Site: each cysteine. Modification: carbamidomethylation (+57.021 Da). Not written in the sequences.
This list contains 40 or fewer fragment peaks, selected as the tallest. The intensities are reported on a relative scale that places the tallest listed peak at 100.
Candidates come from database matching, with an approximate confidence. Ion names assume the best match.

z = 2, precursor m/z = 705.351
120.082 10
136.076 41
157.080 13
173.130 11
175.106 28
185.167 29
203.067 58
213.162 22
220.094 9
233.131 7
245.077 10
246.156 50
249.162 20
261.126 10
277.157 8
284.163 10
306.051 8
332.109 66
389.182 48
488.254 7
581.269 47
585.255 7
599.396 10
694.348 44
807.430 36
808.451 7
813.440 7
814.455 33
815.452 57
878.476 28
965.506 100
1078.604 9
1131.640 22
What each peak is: 246.156 y2 +AR, 581.269 y5 +GYD, 694.348 y6 +L, 807.430 y7 +I, 878.476 y8 +A, 965.506 y9 +S, 1078.604 y10 +I, 203.067 b2 +SD, 332.109 b3 +E, 585.255 b6-H2O, 245.077 internal-DE, 136.076 Y immonium
Likeliest peptide: SDEISAILGYDAR (confidence 0.99)
Mods: none; Calculated mass: 1408.6834 Da; Explained intensity: 57%; Bonds covered: 8 of 12; Protein's organism: Brucella abortus; Neutral mass: 1408.687 Da; Order not fixed by the main ion series: S1-D2, G9-D11, A12-R13

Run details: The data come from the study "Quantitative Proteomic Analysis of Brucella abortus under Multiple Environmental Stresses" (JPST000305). Source species: Brucella abortus. Recorded for this sample: strain: 104-M; material: cells. The digesting enzyme was trypsin. For these measurements the instrument was Q Exactive.